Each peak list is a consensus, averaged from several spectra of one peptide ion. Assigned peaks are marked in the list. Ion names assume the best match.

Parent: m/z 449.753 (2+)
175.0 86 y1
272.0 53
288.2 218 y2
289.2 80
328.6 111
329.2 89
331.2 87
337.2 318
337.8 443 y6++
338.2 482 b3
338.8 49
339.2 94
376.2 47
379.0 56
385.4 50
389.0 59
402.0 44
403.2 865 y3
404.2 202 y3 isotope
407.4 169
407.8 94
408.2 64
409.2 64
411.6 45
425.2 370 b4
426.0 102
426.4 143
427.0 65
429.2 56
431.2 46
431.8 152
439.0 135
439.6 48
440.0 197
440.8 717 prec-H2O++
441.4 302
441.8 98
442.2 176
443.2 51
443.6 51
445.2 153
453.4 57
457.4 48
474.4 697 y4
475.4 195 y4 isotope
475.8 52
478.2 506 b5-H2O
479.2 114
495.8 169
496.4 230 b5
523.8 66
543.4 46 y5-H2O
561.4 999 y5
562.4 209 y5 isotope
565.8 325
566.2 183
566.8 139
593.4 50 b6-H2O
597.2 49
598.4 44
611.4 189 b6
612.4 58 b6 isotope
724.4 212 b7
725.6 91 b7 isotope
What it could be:
  Q(pyro)ILSADLR, confident
Modifications: cyclisation to pyroglutamate on Q1 | Formula: C39H67N11O13 | Monoisotopic mass: 897.4920 Da

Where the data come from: The sample was prepared from Danio rerio. Fragmentation type: CID. Fragments were measured at unit resolution, so match them within 0.5 m/z.